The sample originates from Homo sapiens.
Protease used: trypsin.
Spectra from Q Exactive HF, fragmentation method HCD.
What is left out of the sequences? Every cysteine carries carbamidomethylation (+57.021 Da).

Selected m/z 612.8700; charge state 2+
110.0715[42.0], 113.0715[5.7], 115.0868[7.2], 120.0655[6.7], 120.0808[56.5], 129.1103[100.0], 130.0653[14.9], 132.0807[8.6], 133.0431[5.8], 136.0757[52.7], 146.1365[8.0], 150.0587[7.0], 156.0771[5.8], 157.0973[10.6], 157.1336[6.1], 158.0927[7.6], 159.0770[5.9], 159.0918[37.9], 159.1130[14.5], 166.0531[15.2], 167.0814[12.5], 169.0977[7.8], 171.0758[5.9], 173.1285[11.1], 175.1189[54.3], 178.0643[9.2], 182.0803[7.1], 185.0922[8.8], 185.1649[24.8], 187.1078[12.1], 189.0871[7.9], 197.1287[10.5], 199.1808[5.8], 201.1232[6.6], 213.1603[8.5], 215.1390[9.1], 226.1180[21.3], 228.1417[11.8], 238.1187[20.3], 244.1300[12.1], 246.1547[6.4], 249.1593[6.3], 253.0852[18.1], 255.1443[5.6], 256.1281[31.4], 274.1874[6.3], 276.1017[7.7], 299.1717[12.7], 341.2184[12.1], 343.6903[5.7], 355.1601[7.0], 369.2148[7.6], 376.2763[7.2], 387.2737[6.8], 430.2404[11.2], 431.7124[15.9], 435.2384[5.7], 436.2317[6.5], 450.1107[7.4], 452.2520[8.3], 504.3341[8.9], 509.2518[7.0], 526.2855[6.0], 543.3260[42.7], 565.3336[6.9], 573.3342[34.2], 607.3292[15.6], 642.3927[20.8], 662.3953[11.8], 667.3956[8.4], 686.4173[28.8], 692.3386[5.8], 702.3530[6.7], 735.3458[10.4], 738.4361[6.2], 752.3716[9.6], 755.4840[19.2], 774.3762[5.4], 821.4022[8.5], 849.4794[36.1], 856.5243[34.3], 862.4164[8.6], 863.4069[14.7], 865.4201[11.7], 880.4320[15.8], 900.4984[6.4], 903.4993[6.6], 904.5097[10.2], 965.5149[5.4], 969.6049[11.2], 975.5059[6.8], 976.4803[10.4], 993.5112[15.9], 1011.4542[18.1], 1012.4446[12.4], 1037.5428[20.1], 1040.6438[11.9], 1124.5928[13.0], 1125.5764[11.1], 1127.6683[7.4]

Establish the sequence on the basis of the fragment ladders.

Precursor (2+) at m/z 612.8700: neutral mass 1223.725 Da.

y ladder, read from the C-terminal end, beginning with water plus a proton (19.018):
y1 175.1189: +156.1011 = R
y ion 543.3260: +368.2071 = a gap of unknown composition
y ion 642.3927: +99.0667 = V
y ion 755.4840: +113.0913 = L/I
y ion 856.5243: +101.0403 = T
y ion 969.6049: +113.0806 = L/I
y ion 1040.6438: +71.0389 = A
y ion 1127.6683: +87.0245 = S
Remaining mass between the last y ion and MH+: 97.06 = P

b-ion ladder, read starting at the N-terminus, from a single proton (1.007):
b2 185.0922: +184.0849 = a gap that fits P + S (order open)
b3 256.1281: +71.0359 = A
b4 369.2148: +113.0867 = L/I

Together the steps give PSALTLV<368.2071>R, with each open stretch written as its mass. L is written for L/I.

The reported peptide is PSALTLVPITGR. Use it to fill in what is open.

368.2071 Da is PITG, whose residues add up to 368.206.
The whole peptide comes to 1223.724 Da, against 1223.725 measured.

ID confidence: 0.99
Marked peaks: [(175.1189, "y1"), (543.3260, "y5"), (642.3927, "y6"), (755.4840, "y7"), (856.5243, "y8"), (969.6049, "y9"), (1040.6438, "y10"), (1127.6683, "y11"), (185.0922, "b2"), (256.1281, "b3"), (369.2148, "b4"), (158.0927, "y1-NH3"), (738.4361, "y7-NH3"), (167.0814, "b2-H2O"), (238.1187, "b3-H2O"), (452.2520, "b5-H2O"), (565.3336, "b6-H2O"), (157.0973, "a2"), (341.2184, "a4")]